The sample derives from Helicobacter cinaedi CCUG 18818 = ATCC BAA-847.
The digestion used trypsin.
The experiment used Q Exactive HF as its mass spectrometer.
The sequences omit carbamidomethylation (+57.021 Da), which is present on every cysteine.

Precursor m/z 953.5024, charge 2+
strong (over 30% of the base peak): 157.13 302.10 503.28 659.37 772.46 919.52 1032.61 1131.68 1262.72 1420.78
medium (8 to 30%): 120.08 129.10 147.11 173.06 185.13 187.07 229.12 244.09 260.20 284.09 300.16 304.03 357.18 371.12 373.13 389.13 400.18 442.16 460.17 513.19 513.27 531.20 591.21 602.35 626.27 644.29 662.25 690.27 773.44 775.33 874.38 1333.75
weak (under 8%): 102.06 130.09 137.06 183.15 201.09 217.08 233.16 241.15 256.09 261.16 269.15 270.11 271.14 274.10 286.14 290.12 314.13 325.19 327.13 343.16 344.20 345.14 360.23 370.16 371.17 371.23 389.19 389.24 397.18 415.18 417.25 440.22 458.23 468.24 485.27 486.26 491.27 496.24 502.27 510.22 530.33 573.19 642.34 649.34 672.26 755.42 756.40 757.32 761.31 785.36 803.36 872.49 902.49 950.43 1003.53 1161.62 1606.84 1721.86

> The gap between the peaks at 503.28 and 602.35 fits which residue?
Measured gap 99.07 versus residue mass 99.07: a match to valine (V).

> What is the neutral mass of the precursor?
1904.990 Da, from (m/z − 1.00728) × 2.

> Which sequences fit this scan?
AIN[Deamidated]GESAMVLFIGVNEIK
P(correct): 99%
Other candidates: n/a

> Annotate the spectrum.
102.06 imm. E; 120.08 imm. F; 129.10 y(1)-H2O; 130.09 y(1)-NH3; 147.11 y(1); 157.13 a(2); 173.06 internal N[Deamidated]G; 185.13 b(2); 187.07 internal GE; 217.08 internal ES; 229.12 internal IN[Deamidated]; 233.16 internal LF-CO; 244.09 internal NE; 256.09 internal GES-H2O; 260.20 y(2); 261.16 internal LF; 271.14 internal GVN; 274.10 internal GES; 284.09 internal N[Deamidated]GE-H2O; 286.14 internal IN[Deamidated]G; 290.12 internal SAM; 300.16 b(3); 302.10 internal N[Deamidated]GE; 343.16 internal VNE; 344.20 internal MVL; 345.14 internal GESA; 357.18 b(4); 360.23 internal VLF; 371.23 y(3)-H2O; 389.13 internal N[Deamidated]GES; 389.19 internal SAMV; 389.24 y(3); 400.18 internal GVNE; 415.18 internal IN[Deamidated]GE; 417.25 internal FIGV; 485.27 y(4)-H2O; 486.26 y(4)-NH3; 491.27 internal MVLF; 503.28 y(4); 602.35 y(5); 642.34 y(6)-NH3; 644.29 b(7); 659.37 y(6); 755.42 y(7)-NH3; 757.32 b(8)-H2O; 772.46 y(7); 775.33 b(8); 902.49 y(8)-NH3; 919.52 y(8); 1032.61 y(9); 1131.68 y(10); 1262.72 y(11); 1333.75 y(12); 1420.78 y(13); 1606.84 y(15)

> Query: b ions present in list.
b2, b3, b4, b7 and b8.

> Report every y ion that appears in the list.
y1, y2, y3, y4, y5, y6, y7, y8, y9, y10, y11, y12, y13 and y15.

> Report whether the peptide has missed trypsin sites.
None present.

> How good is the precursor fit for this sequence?
Calculated m/z 953.5032 implies an error of -0.8 ppm.